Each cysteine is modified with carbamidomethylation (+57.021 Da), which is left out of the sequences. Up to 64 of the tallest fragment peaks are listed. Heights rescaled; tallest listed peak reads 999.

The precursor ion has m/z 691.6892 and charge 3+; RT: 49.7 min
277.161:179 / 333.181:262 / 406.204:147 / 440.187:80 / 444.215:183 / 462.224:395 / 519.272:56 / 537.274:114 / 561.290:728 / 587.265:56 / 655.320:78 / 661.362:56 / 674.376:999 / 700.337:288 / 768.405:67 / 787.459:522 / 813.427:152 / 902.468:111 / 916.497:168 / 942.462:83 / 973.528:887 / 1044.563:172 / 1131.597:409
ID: LYEFFLESAGEILVEADK
Estimated probability: 99%
Elemental formula: C97H145N19O31
Error: +5.0 ppm
Share of listed intensity explained: 93%
Backbone bonds with an ion: 13 of 17
Taxon: Arabidopsis thaliana
Order not shown by the fragments: L1-Y2, A16-K18
Matched peaks: 333.18 [y3], 462.22 [y4], 561.29 [y5], 674.38 [y6], 787.46 [y7], 916.50 [y8], 973.53 [y9], 1044.56 [y10], 1131.60 [y11], 277.16 [b2], 406.20 [b3], 700.34 [b5], 813.43 [b6], 942.46 [b7], 444.22 [y4-H2O], 440.19 [internal YEF], 537.27 [internal EFFL]

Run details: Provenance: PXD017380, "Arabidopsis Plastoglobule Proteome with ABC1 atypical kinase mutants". Organism: Arabidopsis thaliana. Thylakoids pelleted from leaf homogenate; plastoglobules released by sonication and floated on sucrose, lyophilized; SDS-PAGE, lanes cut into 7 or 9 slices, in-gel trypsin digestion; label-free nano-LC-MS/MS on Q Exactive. Conditions of this sample: strain: Col-0; time: 2.5 weeks growth; medium: soil, 16 hour photoperiod. The protein sample was treated with trypsin for digestion. Acquisition was done on Q Exactive.